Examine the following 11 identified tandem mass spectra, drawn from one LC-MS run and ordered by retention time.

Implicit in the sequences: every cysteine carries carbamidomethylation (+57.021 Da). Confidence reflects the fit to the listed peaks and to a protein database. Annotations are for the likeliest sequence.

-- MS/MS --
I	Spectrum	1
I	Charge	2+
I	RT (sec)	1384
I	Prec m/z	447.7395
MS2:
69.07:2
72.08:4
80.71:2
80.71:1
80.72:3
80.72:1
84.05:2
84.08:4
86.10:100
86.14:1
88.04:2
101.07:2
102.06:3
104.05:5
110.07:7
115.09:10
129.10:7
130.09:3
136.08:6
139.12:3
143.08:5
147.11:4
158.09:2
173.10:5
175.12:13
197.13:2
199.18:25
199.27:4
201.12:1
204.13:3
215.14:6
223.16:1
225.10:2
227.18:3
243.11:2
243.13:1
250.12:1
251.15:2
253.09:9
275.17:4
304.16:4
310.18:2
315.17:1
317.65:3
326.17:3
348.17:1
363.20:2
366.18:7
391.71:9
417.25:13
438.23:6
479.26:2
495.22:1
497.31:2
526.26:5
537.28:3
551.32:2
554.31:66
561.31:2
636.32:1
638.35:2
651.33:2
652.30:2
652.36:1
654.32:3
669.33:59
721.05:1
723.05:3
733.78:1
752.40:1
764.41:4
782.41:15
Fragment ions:
mz,ion
147.11,y1 +K
204.13,y2 +G
275.17,y3 +A
438.23,y4 +Y
551.32,y5 +L
638.35,y6 +S
752.40,y7 +N
143.08,b2 +AA
129.10,y1-18
130.09,y1-17
115.09,a2
315.17,int(NSL)
84.08,immonium K-17
86.10,immonium L/I
136.08,immonium Y
Shortlist:
* AANSLYAGK 99%
Likely interfering peptide: IIDHIER [z=2] - y1 175.12, b2 227.18, y2 304.16, y3 417.25, b4 479.26, y4 554.31, y5 669.33, y6 782.41

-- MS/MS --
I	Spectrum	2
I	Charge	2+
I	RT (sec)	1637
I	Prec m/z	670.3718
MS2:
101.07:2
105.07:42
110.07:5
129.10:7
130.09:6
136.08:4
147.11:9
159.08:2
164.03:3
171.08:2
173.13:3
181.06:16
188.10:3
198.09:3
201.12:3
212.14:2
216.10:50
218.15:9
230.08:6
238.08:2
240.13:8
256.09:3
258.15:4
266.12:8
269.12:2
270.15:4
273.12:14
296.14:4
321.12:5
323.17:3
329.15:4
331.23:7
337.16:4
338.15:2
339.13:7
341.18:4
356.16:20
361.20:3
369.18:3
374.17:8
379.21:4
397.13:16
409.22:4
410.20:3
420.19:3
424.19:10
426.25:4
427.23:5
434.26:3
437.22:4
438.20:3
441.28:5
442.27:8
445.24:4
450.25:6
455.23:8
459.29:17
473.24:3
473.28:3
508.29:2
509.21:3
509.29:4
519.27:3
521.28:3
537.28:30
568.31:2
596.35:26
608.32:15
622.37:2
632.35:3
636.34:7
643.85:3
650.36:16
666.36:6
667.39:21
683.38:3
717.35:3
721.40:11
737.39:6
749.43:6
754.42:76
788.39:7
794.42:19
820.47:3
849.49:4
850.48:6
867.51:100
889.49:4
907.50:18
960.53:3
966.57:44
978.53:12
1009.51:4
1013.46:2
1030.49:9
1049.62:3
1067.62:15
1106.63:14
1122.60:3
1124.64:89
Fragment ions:
mz,ion
147.11,y1 +K
218.15,y2 +A
331.23,y3 +L
459.29,y4 +Q
596.35,y5 +H
667.39,y6 +A
754.42,y7 +S
867.51,y8 +L
434.26,y8^2
966.57,y9 +V
1067.62,y10 +T
1124.64,y11 +G
216.10,b2 +SQ
273.12,b3 +G
374.17,b4 +T
473.24,b5 +V
1009.51,b10
1122.60,b11 +L
129.10,y1-18
130.09,y1-17
201.12,y2-17
441.28,y4-18
442.27,y4-17
650.36,y6-17
737.39,y7-17
849.49,y8-18
850.48,y8-17
1106.63,y11-18
198.09,b2-18
256.09,b3-17
356.16,b4-18
455.23,b5-18
568.31,b6-18
188.10,a2
445.24,a5
159.08,int(GT)
240.13,int(GTV-18)
258.15,int(GTV)
266.12,int(HQ)
296.14,int(SAH)
337.16,int(AHQ)
379.21,int(HQL)
409.22,int(LSAH)
424.19,int(SAHQ)
450.25,int(AHQL)
101.07,immonium Q
110.07,immonium H
Shortlist:
* SQGTVLSAHQLAK 99%

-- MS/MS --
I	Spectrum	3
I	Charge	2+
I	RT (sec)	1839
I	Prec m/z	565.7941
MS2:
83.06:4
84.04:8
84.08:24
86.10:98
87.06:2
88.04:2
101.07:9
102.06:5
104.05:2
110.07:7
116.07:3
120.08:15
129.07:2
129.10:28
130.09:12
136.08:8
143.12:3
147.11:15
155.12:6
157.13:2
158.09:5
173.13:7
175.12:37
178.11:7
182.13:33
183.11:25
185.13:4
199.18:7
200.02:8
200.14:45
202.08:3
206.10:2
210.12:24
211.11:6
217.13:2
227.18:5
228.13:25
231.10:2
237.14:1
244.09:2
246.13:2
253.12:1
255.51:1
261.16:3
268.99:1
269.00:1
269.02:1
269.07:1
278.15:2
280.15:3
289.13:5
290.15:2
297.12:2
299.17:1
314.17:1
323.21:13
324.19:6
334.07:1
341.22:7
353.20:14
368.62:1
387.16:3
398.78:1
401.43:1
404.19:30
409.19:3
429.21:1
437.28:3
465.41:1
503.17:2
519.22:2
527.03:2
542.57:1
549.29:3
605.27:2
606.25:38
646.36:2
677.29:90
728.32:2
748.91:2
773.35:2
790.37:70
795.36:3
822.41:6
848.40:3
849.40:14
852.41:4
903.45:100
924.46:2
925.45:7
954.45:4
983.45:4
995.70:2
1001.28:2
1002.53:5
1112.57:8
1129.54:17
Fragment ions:
mz,ion
175.12,y1 +R
290.15,y2 +D
404.19,y3 +N
519.22,y4 +D
606.25,y5 +S
677.29,y6 +A
790.37,y7 +L
903.45,y8 +L
1002.53,y9 +V
228.13,b2 +QV
341.22,b3 +L
158.09,y1-17
387.16,y3-17
773.35,y7-17
210.12,b2-18
211.11,b2-17
323.21,b3-18
324.19,b3-17
437.28,b4-17
101.07,a1
200.14,a2
157.13,int(LA-28)
185.13,int(LA)
199.18,int(LL-28)
227.18,int(LL)
84.04,immonium Q-17
86.10,immonium L/I
87.06,immonium N
88.04,immonium D
Shortlist:
* QVLLASDNDR 99%

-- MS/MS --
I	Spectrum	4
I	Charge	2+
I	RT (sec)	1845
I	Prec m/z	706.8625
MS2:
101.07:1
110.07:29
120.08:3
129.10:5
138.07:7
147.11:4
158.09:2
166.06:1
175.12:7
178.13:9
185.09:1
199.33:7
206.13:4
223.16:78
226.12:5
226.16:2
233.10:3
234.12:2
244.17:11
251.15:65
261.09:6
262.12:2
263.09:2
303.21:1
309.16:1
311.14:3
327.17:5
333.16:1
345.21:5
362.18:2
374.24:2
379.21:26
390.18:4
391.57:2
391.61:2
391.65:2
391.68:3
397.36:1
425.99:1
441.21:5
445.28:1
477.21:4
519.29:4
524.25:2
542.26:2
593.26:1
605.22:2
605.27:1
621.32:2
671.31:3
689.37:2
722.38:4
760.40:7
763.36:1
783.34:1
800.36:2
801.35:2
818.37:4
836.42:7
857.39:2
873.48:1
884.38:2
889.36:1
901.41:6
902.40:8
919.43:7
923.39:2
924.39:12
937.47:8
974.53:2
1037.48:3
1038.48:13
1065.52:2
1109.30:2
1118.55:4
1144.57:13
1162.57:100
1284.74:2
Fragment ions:
mz,ion
147.11,y1 +K
244.17,y2 +P
345.21,y3 +T
621.32,y5 +FE
722.38,y6 +T
836.42,y7 +N
937.47,y8 +T
1065.52,y9 +Q
1162.57,y10 +P
251.15,b2 +HL
129.10,y1-18
226.16,y2-18
1144.57,y10-18
223.16,a2
226.12,int(PQ)
309.16,int(PQT-18)
327.17,int(PQT)
441.21,int(PQTN)
542.26,int(PQTNT)
101.07,immonium Q
110.07,immonium H
120.08,immonium F
Shortlist:
* HLPQTNTFETPK 99%

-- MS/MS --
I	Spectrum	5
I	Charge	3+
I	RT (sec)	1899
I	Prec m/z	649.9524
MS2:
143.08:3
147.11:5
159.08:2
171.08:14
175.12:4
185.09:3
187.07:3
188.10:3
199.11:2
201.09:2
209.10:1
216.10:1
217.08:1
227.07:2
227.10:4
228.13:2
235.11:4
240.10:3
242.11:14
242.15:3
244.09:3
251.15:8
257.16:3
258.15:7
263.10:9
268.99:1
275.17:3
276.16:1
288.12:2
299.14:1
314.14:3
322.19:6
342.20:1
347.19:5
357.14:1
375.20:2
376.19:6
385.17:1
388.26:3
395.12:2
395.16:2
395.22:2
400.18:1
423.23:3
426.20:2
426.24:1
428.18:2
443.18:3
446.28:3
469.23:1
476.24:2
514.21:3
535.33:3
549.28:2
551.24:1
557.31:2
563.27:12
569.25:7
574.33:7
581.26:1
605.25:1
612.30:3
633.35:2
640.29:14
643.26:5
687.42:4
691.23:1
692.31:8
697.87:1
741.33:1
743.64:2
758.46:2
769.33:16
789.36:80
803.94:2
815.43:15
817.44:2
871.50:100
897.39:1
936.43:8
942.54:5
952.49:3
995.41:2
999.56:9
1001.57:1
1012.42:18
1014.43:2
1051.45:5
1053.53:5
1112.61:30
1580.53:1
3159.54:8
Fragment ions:
mz,ion
147.11,y1 +K
276.16,y2 +E
347.19,y3 +A
476.24,y4 +E
563.27,y5 +S
692.31,y6 +E
789.36,y7 +P
936.43,y8 +F
1051.45,y9 +D
251.15,b2 +LH
322.19,b3 +A
569.25,b5 +SC
640.29,b6 +A
769.33,b7 +E
385.17,b7^2
897.39,b8 +Q
1012.42,b9 +D
258.15,y2-18
581.26,y10-18^2
551.24,b5-18
612.30,a6
741.33,a7
288.12,int(SEA)
314.14,int(PES)
443.18,int(PESE)
514.21,int(PESEA)
643.26,int(PESEAE)
Shortlist:
* LHASCAEQDFPESEAEK 99%

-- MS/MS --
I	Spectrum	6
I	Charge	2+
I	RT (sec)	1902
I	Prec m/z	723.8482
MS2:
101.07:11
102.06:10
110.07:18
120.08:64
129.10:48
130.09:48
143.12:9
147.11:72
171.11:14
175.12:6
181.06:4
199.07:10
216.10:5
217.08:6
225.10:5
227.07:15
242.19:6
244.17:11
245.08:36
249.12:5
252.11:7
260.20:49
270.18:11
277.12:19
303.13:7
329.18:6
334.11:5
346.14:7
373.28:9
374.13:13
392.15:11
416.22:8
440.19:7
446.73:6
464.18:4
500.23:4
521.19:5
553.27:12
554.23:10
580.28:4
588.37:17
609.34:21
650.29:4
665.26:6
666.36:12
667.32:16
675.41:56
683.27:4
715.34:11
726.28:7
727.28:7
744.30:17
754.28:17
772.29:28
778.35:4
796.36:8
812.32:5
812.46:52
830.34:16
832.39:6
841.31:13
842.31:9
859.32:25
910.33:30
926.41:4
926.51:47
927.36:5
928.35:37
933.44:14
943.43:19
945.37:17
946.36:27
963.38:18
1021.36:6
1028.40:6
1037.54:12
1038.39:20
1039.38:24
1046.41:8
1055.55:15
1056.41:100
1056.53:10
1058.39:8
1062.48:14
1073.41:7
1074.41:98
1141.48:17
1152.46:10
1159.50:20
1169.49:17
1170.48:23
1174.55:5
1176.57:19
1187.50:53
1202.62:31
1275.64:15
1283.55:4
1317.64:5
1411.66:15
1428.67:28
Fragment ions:
mz,ion
147.11,y1 +K
260.20,y2 +I
373.28,y3 +I
588.37,y5 +SQ
675.41,y6 +S
812.46,y7 +H
926.51,y8 +N
1055.55,y9 +E
1202.62,y10 +F
1317.64,y11 +D
245.08,b2 +ED
392.15,b3 +F
521.19,b4 +E
772.29,b6 +NH
859.32,b7 +S
946.36,b8 +S
1074.41,b9 +Q
1187.50,b10 +I
129.10,y1-18
130.09,y1-17
242.19,y2-18
1037.54,y9-18
227.07,b2-18
374.13,b3-18
754.28,b6-18
841.31,b7-18
928.35,b8-18
1056.41,b9-18
1169.49,b10-18
1170.48,b10-17
1283.55,b11-17
102.06,a1
217.08,a2
744.30,a6
1046.41,a9
1159.50,a10
715.34,precursor-17^2
216.10,int(SQ)
225.10,int(HS)
249.12,int(FE-28)
252.11,int(NH)
277.12,int(FE)
303.13,int(SSQ)
329.18,int(SQI)
416.22,int(SSQI)
440.19,int(HSSQ)
101.07,immonium Q
110.07,immonium H
120.08,immonium F
Shortlist:
* EDFENHSSQIIK 99%

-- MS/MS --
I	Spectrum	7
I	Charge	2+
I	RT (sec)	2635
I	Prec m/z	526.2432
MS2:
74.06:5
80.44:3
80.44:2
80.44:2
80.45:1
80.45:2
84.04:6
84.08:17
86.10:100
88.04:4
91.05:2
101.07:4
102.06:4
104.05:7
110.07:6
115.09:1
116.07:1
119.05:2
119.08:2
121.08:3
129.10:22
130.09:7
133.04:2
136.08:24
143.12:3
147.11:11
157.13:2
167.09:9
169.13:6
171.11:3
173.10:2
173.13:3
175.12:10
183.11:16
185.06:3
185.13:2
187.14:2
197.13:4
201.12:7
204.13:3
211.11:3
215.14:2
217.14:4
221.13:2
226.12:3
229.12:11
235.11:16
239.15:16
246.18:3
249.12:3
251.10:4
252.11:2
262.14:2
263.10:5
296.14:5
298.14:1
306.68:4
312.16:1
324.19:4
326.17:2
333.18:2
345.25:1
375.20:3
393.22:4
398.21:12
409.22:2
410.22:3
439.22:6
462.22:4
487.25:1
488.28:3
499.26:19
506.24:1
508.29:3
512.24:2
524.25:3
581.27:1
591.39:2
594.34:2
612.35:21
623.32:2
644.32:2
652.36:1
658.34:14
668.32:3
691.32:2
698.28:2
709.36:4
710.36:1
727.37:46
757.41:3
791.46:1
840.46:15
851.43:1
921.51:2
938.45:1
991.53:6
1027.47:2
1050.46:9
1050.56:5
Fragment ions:
mz,ion
147.11,y1 +K
262.14,y2 +D
333.18,y3 +A
462.22,y4 +E
658.34,y6 +PV
263.10,b2 +DF
129.10,y1-18
130.09,y1-17
88.04,a1
235.11,a2
84.04,immonium E-18
84.08,immonium K-17
102.06,immonium E
104.05,immonium M
Shortlist:
* DFMPVEADK 90%

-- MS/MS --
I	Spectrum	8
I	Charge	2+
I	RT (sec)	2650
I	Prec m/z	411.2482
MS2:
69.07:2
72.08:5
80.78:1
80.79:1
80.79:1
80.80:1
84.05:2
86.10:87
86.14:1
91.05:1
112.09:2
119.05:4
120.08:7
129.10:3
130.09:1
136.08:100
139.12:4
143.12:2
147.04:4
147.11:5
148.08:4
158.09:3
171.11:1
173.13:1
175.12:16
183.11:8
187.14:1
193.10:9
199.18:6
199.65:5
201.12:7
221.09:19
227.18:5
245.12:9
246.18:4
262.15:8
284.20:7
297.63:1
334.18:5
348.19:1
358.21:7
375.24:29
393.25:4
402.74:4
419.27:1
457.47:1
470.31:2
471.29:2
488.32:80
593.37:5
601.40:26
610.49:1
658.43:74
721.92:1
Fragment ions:
mz,ion
175.12,y1 +R
262.15,y2 +S
375.24,y3 +L
488.32,y4 +L
601.40,y5 +I
658.43,y6 +G
221.09,b2 +YG
334.18,b3 +I
158.09,y1-17
245.12,y2-17
358.21,y3-17
470.31,y4-18
471.29,y4-17
193.10,a2
402.74,precursor-17^2
143.12,int(GI-28)
171.11,int(GI)
173.13,int(LS-28)
183.11,int(LS-18)
199.18,int(IL-28)
201.12,int(LS)
227.18,int(IL)
284.20,int(GIL)
86.10,immonium L/I
112.09,immonium R-17
136.08,immonium Y
Shortlist:
* YGILLSR 99%

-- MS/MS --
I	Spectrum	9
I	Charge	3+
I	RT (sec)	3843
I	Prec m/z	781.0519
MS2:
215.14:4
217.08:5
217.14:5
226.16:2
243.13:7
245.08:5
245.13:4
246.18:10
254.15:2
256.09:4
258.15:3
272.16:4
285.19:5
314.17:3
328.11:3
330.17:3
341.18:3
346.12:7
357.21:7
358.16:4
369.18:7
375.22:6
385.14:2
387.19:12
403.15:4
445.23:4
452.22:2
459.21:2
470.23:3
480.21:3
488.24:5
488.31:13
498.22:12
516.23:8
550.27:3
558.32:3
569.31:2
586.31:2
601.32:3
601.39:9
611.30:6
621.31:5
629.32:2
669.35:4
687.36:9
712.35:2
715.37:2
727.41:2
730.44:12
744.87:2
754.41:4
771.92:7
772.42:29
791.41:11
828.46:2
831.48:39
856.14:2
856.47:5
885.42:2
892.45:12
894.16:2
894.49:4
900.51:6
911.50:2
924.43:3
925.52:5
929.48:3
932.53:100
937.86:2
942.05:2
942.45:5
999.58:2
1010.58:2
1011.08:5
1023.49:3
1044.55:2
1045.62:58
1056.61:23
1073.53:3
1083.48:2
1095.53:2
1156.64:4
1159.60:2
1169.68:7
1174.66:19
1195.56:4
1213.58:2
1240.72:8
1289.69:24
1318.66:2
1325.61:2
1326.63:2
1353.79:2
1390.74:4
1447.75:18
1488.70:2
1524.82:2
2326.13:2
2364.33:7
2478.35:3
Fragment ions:
mz,ion
550.27,y4
621.31,y5 +A
791.41,y7 +GL
892.45,y8 +T
245.13,b2 +MI
1318.66,b13
258.15,y2-17
727.41,y7-64
828.46,y8-64
217.14,a2
Shortlist:
* MIIGSLTSGCVQAMTGLAQM(+15.99)QK 90%

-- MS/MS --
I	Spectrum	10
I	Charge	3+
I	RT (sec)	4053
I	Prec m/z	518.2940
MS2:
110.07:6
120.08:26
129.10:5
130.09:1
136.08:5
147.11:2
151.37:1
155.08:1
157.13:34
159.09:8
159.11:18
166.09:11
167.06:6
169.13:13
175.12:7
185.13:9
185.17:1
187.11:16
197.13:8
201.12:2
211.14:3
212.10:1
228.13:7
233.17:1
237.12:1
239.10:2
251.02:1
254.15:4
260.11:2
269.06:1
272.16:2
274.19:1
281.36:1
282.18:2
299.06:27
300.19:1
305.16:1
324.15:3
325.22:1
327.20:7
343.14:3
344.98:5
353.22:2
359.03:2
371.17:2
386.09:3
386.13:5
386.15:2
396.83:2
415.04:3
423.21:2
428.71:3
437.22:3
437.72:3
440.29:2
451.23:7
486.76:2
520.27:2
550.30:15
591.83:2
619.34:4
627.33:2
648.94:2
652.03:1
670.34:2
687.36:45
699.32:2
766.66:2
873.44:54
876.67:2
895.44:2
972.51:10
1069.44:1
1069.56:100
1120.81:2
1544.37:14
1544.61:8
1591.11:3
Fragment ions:
mz,ion
175.12,y1 +R
451.23,y3 +FE
550.30,y4 +V
687.36,y5 +H
873.44,y6 +W
437.22,y6^2
972.51,y7 +V
486.76,y7^2
1069.56,y8 +P
591.83,y9^2 +L
185.13,b2 +AL
272.16,b3 +S
670.34,y5-17
428.71,y6-17^2
254.15,b3-18
353.22,b4-18
157.13,a2
159.11,int(SV-28)
169.13,int(PV-28)
187.11,int(SV)
197.13,int(PV)
201.12,int(LS)
211.14,int(LP)
282.18,int(LSV-18)
300.19,int(LSV)
324.15,int(WH)
423.21,int(VWH)
520.27,int(PVWH)
619.34,int(PVWHV)
110.07,immonium H
120.08,immonium F
159.09,immonium W
Shortlist:
* ALSVLPVWHVFER 99%

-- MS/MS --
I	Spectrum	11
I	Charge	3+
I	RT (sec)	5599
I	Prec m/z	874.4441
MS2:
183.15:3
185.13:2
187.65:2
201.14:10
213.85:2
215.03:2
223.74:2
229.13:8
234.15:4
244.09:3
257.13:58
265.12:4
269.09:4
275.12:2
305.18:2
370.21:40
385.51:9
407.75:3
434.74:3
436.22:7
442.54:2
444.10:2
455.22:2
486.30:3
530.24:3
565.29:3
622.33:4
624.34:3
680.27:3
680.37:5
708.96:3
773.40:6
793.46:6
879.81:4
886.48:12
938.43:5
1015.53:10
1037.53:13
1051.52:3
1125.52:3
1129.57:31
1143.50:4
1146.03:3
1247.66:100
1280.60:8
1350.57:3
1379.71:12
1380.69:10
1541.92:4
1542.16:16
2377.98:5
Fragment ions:
mz,ion
234.15,y2 +SK
305.18,y3 +A
436.22,y4 +M
1280.60,y12
773.40,b7
886.48,b8 +I
1015.53,b9 +E
1129.57,b10 +N
565.29,b10^2
434.74,b8-18^2
Shortlist:
* RPVSMTTIENIVTEIEDSAVMASK 90%

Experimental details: Sample details: organism: Treponema phagedenis; material: cell pellet. The enzyme used for digestion was trypsin. The mass spectrometer was Q Exactive.